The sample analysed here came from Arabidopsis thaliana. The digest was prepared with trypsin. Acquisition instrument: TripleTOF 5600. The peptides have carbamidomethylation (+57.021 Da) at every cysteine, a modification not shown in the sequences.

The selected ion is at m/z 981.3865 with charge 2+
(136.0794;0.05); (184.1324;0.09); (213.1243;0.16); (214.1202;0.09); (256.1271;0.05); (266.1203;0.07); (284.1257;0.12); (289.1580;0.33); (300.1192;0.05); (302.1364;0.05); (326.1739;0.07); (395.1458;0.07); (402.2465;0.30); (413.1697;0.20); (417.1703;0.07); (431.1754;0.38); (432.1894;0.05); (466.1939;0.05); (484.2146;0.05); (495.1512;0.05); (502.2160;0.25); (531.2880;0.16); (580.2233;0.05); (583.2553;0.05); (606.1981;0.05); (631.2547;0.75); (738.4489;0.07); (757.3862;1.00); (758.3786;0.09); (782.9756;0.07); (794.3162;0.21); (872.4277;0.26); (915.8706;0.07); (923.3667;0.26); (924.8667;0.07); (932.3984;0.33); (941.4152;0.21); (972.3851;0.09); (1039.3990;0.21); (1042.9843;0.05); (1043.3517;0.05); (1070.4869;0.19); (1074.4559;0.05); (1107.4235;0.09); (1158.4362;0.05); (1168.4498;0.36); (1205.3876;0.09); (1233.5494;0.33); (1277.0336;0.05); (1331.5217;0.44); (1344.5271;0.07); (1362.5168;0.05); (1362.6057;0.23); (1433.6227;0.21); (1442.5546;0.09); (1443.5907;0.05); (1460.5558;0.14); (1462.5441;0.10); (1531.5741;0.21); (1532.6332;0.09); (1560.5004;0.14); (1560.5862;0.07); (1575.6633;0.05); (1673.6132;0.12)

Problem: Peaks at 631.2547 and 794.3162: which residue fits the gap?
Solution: The distance between the peaks is 163.0615, which fits the residue mass of tyrosine (Y), 163.0633.

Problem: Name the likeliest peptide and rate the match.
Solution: [+42.0106]-ATSEAEYES[+79.9663]DPEELNR [secure]

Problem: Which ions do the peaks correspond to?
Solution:
757.3862,y_6
631.2547,b_6
1331.5217,y_10
431.1754,b_4
1168.4498,y_9
932.3984,prec-H3PO4++
289.1580,y_2
1233.5494,y_10-H3PO4
402.2465,y_3
923.3667,b_8
872.4277,y_7
502.2160,b_5
1362.6057,y_11-H3PO4
794.3162,b_7
1433.6227,y_12-H3PO4
941.4152,y_8-H3PO4
1039.3990,y_8
1531.5741,y_12
413.1697,b_4-H2O
1070.4869,y_9-H3PO4
531.2880,y_4
1460.5558,y_11
1560.5004,b_13
284.1257,b_3-H2O
1673.6132,b_14
1462.5441,b_13-H3PO4
972.3851,prec-H2O++
1107.4235,b_10-H3PO4
1205.3876,b_10
1442.5546,y_11-H2O
915.8706,y_15-H2O++
924.8667,y_15++
1575.6633,b_14-H3PO4
302.1364,b_3

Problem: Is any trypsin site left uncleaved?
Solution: None.